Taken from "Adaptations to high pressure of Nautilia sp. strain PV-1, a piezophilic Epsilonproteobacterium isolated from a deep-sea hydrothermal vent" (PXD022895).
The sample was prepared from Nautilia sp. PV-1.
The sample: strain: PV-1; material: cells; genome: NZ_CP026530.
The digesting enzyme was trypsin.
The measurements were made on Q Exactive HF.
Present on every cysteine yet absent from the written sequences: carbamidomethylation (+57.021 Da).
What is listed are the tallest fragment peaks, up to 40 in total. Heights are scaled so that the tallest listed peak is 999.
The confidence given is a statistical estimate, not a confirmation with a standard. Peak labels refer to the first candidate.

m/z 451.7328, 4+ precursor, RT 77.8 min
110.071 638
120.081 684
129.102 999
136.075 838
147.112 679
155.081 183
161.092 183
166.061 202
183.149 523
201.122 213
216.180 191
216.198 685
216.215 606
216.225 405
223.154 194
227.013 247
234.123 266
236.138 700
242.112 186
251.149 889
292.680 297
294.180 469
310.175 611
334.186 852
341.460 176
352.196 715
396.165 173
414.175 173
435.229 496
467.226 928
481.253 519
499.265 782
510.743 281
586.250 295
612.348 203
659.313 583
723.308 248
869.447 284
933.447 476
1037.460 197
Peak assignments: 147.112 (y1 +K), 310.175 (y2 +Y), 586.250 (y4 +M[Oxidation]E), 723.308 (y5 +H), 933.447 (y7 +PI), 467.226 (y7++), 510.743 (y8++ +S), 251.149 (b2 +IH), 352.196 (b3 +T), 499.265 (b4 +F), 612.348 (b5 +I), 129.102 (y1-H2O), 659.313 (y5-CH4SO), 869.447 (y7-CH4SO), 435.229 (y7-CH4SO++), 334.186 (b3-H2O), 481.253 (b4-H2O), 223.154 (a2), 110.071 (imm. H), 120.081 (imm. F), 136.075 (imm. Y)
Call: IHTFIATSPIHM[Oxidation]EYK, probability 99%
Mods: oxidation on M12; Elemental formula: C83H126N20O23S; Theoretical neutral mass: 1802.9025 Da; Matched intensity: 67%; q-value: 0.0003; Protein match: 2-isopropylmalate synthase (leuA, B9L7G8); Position in protein: 95-109; Observed mass: 1802.902 Da; Order not fixed by the main ion series: I1-H2, A6-T7, P9-I10, M12-E13